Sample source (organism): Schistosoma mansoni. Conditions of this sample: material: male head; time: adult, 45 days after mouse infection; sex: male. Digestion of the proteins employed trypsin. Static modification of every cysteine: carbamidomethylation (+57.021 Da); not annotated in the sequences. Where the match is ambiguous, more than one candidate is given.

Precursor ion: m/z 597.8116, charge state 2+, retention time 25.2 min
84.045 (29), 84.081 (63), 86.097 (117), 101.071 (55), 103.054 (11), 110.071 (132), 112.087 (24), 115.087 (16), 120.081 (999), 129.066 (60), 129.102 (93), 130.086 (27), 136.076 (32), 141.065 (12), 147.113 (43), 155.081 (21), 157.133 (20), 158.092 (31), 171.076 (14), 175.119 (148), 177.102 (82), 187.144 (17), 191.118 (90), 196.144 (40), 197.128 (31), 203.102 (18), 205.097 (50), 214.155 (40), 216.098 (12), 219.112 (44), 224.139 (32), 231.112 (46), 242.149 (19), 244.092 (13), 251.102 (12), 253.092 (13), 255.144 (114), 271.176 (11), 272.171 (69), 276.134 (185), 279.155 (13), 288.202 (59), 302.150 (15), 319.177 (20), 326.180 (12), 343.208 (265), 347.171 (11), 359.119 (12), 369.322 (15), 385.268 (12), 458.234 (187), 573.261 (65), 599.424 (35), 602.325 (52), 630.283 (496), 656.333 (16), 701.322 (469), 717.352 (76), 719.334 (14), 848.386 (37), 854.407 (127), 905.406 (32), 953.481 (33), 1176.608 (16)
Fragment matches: 84.045 imm(E-H2O); 86.097 imm(L/I); 101.071 a1; 110.071 imm(H); 112.087 imm(R-NH3); 158.092 y1-NH3; 175.119 y1; 214.155 a2; 224.139 b2-H2O; 242.149 b2; 271.176 y2-NH3; 288.202 y2; 602.325 y5; 717.352 y6; 854.407 y7; 953.481 y8
Match: QLVHDNAELR, near certain
Mods: none
Calculated monoisotopic mass: 1193.6153 Da
Precursor mass error: -5.6 ppm
Explained intensity: 20%
Cleavages seen: 6 of 9
Species: Schistosoma mansoni
Observed mass: 1193.609 Da
Residues whose order the peaks leave open: Q1-L2, N6-E8